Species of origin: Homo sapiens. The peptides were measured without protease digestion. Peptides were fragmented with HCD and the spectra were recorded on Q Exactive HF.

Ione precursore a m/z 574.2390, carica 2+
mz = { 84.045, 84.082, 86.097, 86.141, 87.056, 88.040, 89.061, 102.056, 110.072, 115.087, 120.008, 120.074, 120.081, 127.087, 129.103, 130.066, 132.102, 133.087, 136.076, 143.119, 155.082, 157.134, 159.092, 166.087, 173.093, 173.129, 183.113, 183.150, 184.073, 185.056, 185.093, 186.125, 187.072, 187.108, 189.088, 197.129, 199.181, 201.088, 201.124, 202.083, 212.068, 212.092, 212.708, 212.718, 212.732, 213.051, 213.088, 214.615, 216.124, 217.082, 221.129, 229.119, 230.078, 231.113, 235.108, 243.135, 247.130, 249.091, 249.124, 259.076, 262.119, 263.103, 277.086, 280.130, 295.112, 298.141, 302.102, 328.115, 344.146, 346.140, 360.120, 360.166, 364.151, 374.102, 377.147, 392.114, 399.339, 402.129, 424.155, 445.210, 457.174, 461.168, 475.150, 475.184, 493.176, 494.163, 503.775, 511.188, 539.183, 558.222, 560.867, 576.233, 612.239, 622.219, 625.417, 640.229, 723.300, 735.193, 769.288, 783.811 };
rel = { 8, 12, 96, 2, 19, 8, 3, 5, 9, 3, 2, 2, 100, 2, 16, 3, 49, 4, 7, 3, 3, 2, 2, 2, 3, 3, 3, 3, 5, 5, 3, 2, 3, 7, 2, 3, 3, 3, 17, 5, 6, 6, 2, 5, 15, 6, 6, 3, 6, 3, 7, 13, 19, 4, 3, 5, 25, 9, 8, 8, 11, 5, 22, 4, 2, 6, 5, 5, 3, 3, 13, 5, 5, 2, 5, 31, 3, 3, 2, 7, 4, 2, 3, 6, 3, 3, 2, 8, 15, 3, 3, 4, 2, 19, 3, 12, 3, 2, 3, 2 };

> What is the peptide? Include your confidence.
1) M[+15.9949]EDFTFNDL (0.99)

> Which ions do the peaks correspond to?
120.081  Imm-F
86.097  Imm-L/I
132.102  y1
392.114  b3
247.130  y2
277.086  b2
87.056  Imm-N
622.219  b5-18
230.078  ND internal
539.183  b4
229.119  y2-18
640.229  b5
262.119  FN internal
249.091  a2
249.124  FT internal
259.076  b2-18
88.040  Imm-D
511.188  a4
84.045  Imm-E-18
221.129  FT-28 internal
475.184  b4-64
213.088  b2-64
328.115  b3-64
364.151  DFT internal
377.147  FND internal
102.056  Imm-E
202.083  ND-28 internal
263.103  DF internal
231.113  FT-18 internal
576.233  b5-64
769.288  b6-18
346.140  DFT-18 internal
344.146  y3-17
723.300  b6-64
235.108  DF-28 internal
374.102  b3-18
612.239  a5

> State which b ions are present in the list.
b2, b3, b4 and b5.

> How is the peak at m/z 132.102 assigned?
The peak at m/z 132.102 comes from y1, that is, the last residue (L), charge 1+.

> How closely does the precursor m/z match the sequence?
m/z (calc) = 574.2342; error = +8.3 ppm.

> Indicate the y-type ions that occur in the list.
y1 and y2.